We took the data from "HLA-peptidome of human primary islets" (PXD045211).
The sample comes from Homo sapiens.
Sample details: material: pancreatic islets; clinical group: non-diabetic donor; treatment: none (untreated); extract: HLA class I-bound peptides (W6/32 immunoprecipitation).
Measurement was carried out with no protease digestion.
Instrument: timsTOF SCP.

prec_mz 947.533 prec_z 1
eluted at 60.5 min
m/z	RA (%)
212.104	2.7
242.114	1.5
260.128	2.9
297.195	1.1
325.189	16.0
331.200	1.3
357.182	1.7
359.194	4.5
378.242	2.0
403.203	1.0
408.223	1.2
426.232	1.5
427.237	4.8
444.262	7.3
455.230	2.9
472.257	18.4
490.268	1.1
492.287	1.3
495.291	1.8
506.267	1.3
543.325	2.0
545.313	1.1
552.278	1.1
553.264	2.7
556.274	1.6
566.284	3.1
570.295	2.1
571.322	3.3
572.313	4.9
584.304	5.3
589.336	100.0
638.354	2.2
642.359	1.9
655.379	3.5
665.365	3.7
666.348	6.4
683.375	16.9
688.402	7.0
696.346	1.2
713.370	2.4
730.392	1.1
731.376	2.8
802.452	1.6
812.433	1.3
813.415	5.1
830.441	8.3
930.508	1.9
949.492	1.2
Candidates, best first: {"TSAVPNLFV": "99%"}
Modifications: none | Calculated mass: 946.5124 Da | Intensity explained: 79% | Cleavages seen: 6 of 8 | Protein match: Alpha-adducin (ADD1, P35611) | Protein positions: 482-490 | Species: Homo sapiens | Measured neutral mass: 946.526 Da
Interpreted peaks:
  212.104 int. PN
  260.128 b3
  325.189 int. PNL
  331.200 a4
  359.194 b4
  378.242 y3
  472.257 int. PNLF
  492.287 y4
  552.278 b6-H2O
  553.264 b6-NH3
  570.295 b6
  572.313 y5-NH3
  589.336 y5
  655.379 a7
  665.365 b7-H2O
  666.348 b7-NH3
  683.375 b7
  688.402 y6
  802.452 a8
  812.433 b8-H2O
  813.415 b8-NH3
  830.441 b8
  930.508 parent-NH3